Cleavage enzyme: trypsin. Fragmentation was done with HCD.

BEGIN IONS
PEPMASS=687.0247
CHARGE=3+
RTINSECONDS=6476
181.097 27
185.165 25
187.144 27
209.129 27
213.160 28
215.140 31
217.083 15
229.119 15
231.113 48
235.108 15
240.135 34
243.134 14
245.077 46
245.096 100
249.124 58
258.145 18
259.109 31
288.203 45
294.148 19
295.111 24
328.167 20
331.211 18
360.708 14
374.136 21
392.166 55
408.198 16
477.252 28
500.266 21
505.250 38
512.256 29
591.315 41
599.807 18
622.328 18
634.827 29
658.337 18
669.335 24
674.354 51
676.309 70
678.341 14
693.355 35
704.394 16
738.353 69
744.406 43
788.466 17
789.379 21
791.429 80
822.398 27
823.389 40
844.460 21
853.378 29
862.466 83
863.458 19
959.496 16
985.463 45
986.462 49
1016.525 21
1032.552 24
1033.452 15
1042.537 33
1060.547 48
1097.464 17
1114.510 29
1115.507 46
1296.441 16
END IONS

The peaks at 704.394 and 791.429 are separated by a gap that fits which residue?
The separation is 87.035, consistent with serine (S) at residue mass 87.032.

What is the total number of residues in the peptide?
Residues: 19.

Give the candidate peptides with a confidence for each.
RVPLYDSAGTHASLSSELR (99%)

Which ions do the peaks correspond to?
- 288.203: y2 +LR
- 209.129: y3++ +E
- 591.315: y5 +SS
- 704.394: y6 +L
- 791.429: y7 +S
- 862.466: y8 +A
- 500.266: y9++ +H
- 658.337: y13++
- 744.406: b6
- 959.496: b9 +SAG
- 1060.547: b10 +T
- 634.827: b12++ +HA
- 678.341: b13++ +S
- 844.460: y8-H2O
- 1042.537: b10-H2O
- 669.335: b13-H2O++
- 1032.552: a10

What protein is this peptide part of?
Biopolymer transporter ExbD (CT1584, Q8KC42), residues 95 to 113.

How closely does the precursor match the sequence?
The theoretical m/z is 687.0237, which gives an error of +1.4 ppm.

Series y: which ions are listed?
y2, y3, y5, y6, y7, y8, y9 and y13.